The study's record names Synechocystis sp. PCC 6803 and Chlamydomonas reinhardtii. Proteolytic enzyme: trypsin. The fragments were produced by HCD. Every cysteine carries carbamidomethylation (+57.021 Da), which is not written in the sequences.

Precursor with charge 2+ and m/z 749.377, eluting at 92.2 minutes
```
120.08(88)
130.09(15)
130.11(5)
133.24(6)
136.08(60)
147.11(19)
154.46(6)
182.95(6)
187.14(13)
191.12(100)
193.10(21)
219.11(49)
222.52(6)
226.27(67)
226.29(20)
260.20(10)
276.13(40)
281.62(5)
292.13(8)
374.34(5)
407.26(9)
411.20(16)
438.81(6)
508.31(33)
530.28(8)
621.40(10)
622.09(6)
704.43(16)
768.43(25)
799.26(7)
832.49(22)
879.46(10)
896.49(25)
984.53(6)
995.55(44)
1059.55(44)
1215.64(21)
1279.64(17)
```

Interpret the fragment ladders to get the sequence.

From precursor m/z 749.377 and charge 2+, the neutral mass comes to 1496.739 Da.

y series, C-terminal end first, starting from the mass of water plus a proton (19.018):
y1 147.11: +128.09 = K
y2 260.20: +113.09 = L/I
y3 407.26: +147.06 = F
y4 508.31: +101.05 = T
y5 621.40: +113.09 = L/I
y6 768.43: +147.03 = M(+15.99)
y7 896.49: +128.06 = Q
y8 1059.55: +163.06 = Y
y10 1279.64: +220.09 = a gap that fits G + Y (order open)
Spacing between the final y ion and MH+: 218.11 = a gap that fits A + F (order open)

The b ions, taken from the N-terminus, build up from a proton (1.007):
b2 219.11: +218.10 = a gap that fits A + F (order open)
b3 276.13: +57.02 = G

From b 276.13, y 1059.55 and the neutral mass: 163.07 = Y

Partial sequence: {218.10}GYYQM(+15.99)LTFLK. L stands for leucine or isoleucine, which have the same mass.

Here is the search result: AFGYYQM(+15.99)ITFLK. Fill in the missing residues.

AF weighs 218.106, for the gap of 218.10.
Peptide mass: 1496.737 Da (calculated).

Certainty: 99%
Peak identities: 191.12 [a2], 120.08 [imm(F)], 136.08 [imm(Y)], 219.11 [b2], 1059.55 [y8], 995.55 [y8-CH4SO], 276.13 [b3], 508.31 [y4], 768.43 [y6], 896.49 [y7], 832.49 [y7-CH4SO], 1215.64 [y10-CH4SO], 147.11 [y1], 1279.64 [y10], 704.43 [y6-CH4SO], 130.09 [y1-NH3], 879.46 [y7-NH3], 260.20 [y2], 621.40 [y5], 407.26 [y3], 292.13 [internal-YQ], 530.28 [y8^2]